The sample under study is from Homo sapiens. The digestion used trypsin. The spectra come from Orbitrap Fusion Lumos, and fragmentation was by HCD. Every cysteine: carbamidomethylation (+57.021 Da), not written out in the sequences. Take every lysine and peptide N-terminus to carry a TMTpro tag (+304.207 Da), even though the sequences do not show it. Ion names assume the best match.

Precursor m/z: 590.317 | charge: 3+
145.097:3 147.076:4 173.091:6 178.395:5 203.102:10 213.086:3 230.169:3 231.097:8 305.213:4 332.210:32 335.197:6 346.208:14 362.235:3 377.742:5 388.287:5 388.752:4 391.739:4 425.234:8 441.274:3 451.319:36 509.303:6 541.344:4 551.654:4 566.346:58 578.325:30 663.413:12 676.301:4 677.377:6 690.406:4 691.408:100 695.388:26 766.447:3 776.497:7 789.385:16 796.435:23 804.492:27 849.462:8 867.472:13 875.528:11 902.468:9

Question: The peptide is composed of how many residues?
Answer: Peptide length = 10 residues.

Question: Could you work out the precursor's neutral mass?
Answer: That works out to 1767.929 Da: (m/z − 1.00728) × 3.

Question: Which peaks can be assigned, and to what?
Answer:
451.319 → y1 +K
566.346 → y2 +D
695.388 → y3 +E
796.435 → y4 +T
867.472 → y5 +A
362.235 → b1 +G
509.303 → b2 +F
676.301 → b3 +S[Phospho]
789.385 → b4 +L
902.468 → b5 +L
677.377 → y3-H2O
849.462 → y5-H2O
425.234 → y5-H2O^2
578.325 → b3-H3PO4
691.408 → b4-H3PO4
804.492 → b5-H3PO4
875.528 → b6-H3PO4
145.097 → int AT-CO
173.091 → int AT
203.102 → int TE-CO
213.086 → int TE-H2O
231.097 → int TE
305.213 → tag ion

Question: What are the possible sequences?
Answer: GFS[Phospho]LLATEDK
Estimated probability: 0.99